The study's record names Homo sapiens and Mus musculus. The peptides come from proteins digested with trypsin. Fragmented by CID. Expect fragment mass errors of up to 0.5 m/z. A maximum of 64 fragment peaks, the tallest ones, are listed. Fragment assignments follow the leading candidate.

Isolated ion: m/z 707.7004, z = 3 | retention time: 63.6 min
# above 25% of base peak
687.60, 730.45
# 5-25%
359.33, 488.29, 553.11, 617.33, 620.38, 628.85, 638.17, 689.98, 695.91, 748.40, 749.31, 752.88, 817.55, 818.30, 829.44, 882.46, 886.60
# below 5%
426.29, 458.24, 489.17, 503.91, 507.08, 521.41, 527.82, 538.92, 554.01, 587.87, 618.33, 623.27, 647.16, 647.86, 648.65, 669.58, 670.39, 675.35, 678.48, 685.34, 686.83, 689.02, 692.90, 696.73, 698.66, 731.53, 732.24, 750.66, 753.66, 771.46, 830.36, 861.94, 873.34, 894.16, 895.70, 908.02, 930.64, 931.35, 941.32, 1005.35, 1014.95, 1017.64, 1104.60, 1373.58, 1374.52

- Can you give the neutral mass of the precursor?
  A neutral mass of 2120.079 Da follows from (m/z − 1.00728) × 3.

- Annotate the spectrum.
  - y3 +PSR, 359.33
- y4 +E, 488.29
- y5 +E, 617.33
- y6 +L, 730.45
- y9 +STV, 1017.64
- y12(2+) +PC[+57.0215]V, 687.60
- b3 +[+229.1629]-SFG, 521.41
- b4 +V, 620.38
- b5 +Q, 748.40
- b8 +PC[+57.0215]V, 1104.60
- b8(2+), 553.11
- b12(2+), 752.88
- y4+i, 489.17
- y5+i, 618.33
- y6+i, 731.53
- b5+i, 749.31

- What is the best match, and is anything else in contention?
  1. [+229.1629]-SFGVQPC[+57.0215]VSTVLEEPSR (99%)

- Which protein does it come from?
  F-box only protein 30 (Fbxo30, Q8BJL1, Mus musculus), residues 587 to 603.

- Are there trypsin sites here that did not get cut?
  It has none.

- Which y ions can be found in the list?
  y3, y4, y5, y6, y9 and y12.